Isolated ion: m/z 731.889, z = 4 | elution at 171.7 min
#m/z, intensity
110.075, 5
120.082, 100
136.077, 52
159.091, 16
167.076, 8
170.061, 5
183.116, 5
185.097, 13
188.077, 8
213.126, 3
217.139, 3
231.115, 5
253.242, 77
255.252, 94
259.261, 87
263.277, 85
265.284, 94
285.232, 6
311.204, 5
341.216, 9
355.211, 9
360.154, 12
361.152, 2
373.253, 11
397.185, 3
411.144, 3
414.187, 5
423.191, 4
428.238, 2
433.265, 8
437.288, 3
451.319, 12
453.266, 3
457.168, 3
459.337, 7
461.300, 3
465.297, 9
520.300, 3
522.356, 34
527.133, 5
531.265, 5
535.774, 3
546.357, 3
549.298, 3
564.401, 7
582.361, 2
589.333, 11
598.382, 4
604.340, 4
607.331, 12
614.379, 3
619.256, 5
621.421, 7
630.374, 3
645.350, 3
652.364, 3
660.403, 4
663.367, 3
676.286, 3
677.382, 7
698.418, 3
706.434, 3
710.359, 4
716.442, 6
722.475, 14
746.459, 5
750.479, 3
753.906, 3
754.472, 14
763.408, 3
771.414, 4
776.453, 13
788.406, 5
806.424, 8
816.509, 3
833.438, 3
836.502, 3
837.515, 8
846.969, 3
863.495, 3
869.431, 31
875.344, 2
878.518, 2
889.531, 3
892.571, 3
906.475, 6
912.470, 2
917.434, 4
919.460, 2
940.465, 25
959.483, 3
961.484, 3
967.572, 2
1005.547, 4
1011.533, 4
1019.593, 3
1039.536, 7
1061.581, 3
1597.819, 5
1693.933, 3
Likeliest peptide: [+304.2071]-QSSFDAVFLDPFDVC[+57.0215]GLTVAK[+304.2071] (confident, 99%)
Mods: a TMTpro tag on the N-terminus, carbamidomethylation on C15 and a TMTpro tag on K21
Molecular formula: C121[13C]14H208N26[15N]4O39S
Monoisotopic mass: 2923.5287 Da
Bonds covered: 11 of 20
Precursor neutral mass: 2923.527 Da
Order not fixed by the main ion series: F4-D5, F8-C15, G16-L17
Ion assignments:
* 120.082 = immonium F
* 360.154 = int. DPF
* 433.265 = b1+
* 451.319 = y1+
* 520.300 = b2+
* 522.356 = y2+
* 589.333 = b3-H2O+
* 607.331 = b3+
* 619.256 = int. PFDVC[+57.0215]
* 621.421 = y3+
* 722.475 = y4+
* 869.431 = b5+
* 892.571 = y6+
* 912.470 = a6+
* 940.465 = b6+
* 1011.533 = a7+
* 1039.536 = b7+

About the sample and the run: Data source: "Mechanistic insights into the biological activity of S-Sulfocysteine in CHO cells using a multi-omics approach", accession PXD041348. The origin of the sample is Cricetulus griseus. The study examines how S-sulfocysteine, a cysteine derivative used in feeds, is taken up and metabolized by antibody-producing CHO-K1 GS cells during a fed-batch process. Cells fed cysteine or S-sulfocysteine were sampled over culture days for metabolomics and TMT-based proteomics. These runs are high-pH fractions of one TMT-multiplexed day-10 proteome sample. Conditions of this sample: run type: fraction series; strain: CHO-K1 GS; material: cells; extract: tryptic peptides, high pH reversed-phase fraction; fraction: fraction 3. Proteolysis: trypsin. Instrument: timsTOF Pro.